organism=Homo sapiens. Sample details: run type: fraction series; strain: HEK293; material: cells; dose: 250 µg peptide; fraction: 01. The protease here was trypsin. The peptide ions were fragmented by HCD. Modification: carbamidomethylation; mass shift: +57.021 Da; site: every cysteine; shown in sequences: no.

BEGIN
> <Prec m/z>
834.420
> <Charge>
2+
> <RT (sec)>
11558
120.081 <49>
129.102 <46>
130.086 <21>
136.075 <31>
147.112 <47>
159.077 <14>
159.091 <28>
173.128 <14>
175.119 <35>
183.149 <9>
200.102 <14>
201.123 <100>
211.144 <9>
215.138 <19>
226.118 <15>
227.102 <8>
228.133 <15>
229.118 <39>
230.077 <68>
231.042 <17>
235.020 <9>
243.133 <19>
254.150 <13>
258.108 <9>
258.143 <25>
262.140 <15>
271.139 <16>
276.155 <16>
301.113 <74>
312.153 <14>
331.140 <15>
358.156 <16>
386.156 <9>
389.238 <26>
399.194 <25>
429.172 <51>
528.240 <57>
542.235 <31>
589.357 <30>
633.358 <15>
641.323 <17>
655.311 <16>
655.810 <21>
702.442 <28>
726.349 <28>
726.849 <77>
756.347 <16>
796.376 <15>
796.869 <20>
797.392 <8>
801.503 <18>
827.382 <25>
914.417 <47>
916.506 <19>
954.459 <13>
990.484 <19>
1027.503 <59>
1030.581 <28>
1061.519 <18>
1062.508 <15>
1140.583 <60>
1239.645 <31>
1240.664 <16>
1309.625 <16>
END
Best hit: [Carbamyl]-DAAQVILSAIDEHDK, 0.90
Mods: carbamylation on the N-terminus | Explained intensity: 39% | Bond coverage: 12 of 14 | Species: Homo sapiens | Measured neutral mass: 1666.825 Da | Order not fixed by the main ion series: D1-A2, I10-D11
Explained peaks:
129.102: y1-18
130.086: y1-17
147.112: y1
230.077: b2
262.140: y2
271.139: AAQ internal
301.113: b3
399.194: y3
429.172: b4
528.240: b5
641.323: b6
756.347: y6
827.382: y7
914.417: y8
1027.503: y9
1140.583: b11
1239.645: y11